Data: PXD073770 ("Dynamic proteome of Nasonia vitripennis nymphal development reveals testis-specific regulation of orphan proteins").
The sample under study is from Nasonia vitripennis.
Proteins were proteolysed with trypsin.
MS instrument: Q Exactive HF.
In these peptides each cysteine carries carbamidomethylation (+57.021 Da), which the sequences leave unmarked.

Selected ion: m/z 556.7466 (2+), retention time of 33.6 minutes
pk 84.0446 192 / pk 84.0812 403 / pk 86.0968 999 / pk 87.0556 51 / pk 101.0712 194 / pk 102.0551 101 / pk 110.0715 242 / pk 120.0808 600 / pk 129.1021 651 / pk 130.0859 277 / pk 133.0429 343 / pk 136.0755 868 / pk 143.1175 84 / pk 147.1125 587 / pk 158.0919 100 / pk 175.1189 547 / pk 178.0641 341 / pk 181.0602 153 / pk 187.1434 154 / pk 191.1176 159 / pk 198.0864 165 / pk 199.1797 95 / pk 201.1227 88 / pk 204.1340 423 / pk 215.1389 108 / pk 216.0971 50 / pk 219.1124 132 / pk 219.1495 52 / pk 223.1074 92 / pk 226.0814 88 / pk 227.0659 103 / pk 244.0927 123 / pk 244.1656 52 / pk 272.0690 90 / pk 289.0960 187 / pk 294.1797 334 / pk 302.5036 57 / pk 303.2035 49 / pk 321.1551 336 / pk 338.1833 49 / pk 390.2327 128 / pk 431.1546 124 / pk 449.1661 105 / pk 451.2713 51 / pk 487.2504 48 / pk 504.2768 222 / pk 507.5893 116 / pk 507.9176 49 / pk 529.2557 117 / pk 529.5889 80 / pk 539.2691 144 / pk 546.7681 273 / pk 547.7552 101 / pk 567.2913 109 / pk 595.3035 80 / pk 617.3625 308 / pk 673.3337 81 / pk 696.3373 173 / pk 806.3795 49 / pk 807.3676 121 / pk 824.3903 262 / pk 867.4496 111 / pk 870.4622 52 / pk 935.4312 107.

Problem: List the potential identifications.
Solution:
1. CQQECLFK	very strong, 99%

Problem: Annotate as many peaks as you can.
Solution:
Imm-E-H2O 84.0446
Imm-K-NH3 84.0812
Imm-L/I 86.0968
Imm-Q 101.0712
Imm-E 102.0551
Imm-F 120.0808
y1-H2O 129.1021
y1-NH3 130.0859
a1 133.0429
y1 147.1125
b2-NH3 272.0690
b2 289.0960
y2 294.1797
y3-NH3 390.2327
y4 567.2913
y5 696.3373
y6-H2O 806.3795
y6-NH3 807.3676
y6 824.3903
y7-NH3 935.4312
Likely co-fragmented peptide: QDSYLNSVGK/2 at m/z 555.78, with y2 204.1340, b2 244.0927, y3 303.2035, y5 504.2768, y6 617.3625, y8 867.4496